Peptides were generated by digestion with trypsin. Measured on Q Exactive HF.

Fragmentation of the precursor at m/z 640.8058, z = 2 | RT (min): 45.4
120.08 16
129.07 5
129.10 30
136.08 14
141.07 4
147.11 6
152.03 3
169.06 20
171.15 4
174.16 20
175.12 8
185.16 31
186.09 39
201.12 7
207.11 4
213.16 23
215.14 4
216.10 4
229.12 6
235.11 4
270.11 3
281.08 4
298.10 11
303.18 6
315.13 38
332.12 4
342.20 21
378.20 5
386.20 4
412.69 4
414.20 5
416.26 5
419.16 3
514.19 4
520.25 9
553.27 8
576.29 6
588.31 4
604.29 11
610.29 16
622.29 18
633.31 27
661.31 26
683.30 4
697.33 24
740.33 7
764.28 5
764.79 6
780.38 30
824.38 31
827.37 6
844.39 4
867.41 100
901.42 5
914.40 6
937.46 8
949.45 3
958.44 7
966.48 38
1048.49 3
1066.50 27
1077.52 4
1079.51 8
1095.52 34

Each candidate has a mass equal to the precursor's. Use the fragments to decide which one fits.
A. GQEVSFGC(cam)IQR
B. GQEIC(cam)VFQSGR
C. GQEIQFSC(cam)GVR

A - GQEVSFGC(cam)IQR.

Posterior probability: 0.99
Peaks accounted for:
| m/z | ion |
|---|---|
| 120.08 | immonium F |
| 169.06 | b2-NH3 |
| 175.12 | y1 |
| 186.09 | b2 |
| 201.12 | int. EV-CO |
| 207.11 | int. SF-CO |
| 229.12 | int. EV |
| 235.11 | int. SF |
| 298.10 | b3-NH3 |
| 303.18 | y2 |
| 315.13 | b3 |
| 386.20 | a4 |
| 414.20 | b4 |
| 416.26 | y3 |
| 576.29 | y4 |
| 633.31 | y5 |
| 780.38 | y6 |
| 867.41 | y7 |
| 949.45 | y8-NH3 |
| 966.48 | y8 |
| 1077.52 | y9-H2O |
| 1095.52 | y9 |